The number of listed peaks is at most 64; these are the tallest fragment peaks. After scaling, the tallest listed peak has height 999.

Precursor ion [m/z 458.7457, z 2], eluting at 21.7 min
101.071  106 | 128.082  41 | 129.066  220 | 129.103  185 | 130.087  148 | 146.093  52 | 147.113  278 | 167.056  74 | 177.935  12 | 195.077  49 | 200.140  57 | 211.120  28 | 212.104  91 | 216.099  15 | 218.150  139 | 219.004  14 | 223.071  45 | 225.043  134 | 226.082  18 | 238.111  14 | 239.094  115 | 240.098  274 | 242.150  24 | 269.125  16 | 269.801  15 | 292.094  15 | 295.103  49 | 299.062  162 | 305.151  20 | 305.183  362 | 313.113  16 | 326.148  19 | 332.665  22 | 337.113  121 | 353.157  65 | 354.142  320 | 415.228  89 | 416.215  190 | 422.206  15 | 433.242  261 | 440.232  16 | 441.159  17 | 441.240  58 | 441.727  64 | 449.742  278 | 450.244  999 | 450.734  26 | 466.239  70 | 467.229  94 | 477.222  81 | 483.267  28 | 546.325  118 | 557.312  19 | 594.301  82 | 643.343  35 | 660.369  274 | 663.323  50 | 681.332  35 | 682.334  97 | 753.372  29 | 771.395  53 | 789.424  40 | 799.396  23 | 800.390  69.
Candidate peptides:
1. QQNLQSAK 99%
Mods: none
Formula: C37H65N13O14
Monoisotopic mass: 915.4774 Da
Error: -0.6 ppm
Share of listed intensity explained: 54%
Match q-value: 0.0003
Observed mass: 915.477 Da
Residues whose order the peaks leave open: none
Peak labels:
m/z 305.18: y3
m/z 354.14: b3-NH3
m/z 147.11: y1
m/z 449.74: p-H2O^2
m/z 660.37: y6
m/z 240.10: b2-NH3
m/z 433.24: y4
m/z 416.22: y4-NH3
m/z 129.10: y1-H2O
m/z 130.09: y1-NH3
m/z 218.15: y2
m/z 546.33: y5
m/z 101.07: a1
m/z 467.23: b4-NH3
m/z 415.23: y4-H2O
m/z 594.30: b5-H2O
m/z 466.24: b4-H2O
m/z 353.16: b3-H2O
m/z 200.14: y2-H2O
m/z 771.40: y7-NH3
m/z 643.34: y6-NH3
m/z 681.33: b6-H2O
m/z 242.15: int(LQ)
m/z 216.10: int(QS)

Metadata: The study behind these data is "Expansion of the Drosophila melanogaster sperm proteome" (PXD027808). The sample is from Drosophila melanogaster. Recorded for this sample: strain: w1118; material: sperm from seminal vesicles; time: 7 days old; medium: cornmeal medium. Digestion was done with trypsin. The mass spectrometer used for acquisition was Q Exactive.